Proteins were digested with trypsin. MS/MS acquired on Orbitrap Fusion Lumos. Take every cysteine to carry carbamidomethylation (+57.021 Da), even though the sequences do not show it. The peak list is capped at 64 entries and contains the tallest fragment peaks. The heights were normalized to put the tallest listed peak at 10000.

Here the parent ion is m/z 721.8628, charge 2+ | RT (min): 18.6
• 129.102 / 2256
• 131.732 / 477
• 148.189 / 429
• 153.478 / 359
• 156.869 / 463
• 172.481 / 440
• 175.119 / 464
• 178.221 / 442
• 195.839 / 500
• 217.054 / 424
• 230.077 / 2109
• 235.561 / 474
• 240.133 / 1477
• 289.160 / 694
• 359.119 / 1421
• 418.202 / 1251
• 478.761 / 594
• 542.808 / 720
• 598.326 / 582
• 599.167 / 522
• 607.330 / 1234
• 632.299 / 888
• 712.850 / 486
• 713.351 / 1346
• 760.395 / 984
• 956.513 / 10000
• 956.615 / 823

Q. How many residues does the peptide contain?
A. A total of 12 residues.

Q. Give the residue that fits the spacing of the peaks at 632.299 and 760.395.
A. The two peaks differ by 128.096; this matches lysine (K), residue mass 128.095.

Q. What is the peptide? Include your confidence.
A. NDEKPVKVDENR [99%]

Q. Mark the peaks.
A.
y1	175.119
b2	230.077
y2	289.160
b3	359.119
y3	418.202
y8++	478.761
y9++	542.808
y10-H2O++	598.326
y10++	607.330
y5	632.299
p-NH3++	713.351
y6	760.395
y8	956.513

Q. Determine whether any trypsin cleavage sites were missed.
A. n = 1; after K7.

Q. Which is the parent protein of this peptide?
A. Biopolymer transporter ExbD (Fjoh_0491, A5FMP2), residues 65 to 76.

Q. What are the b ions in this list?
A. b2 and b3.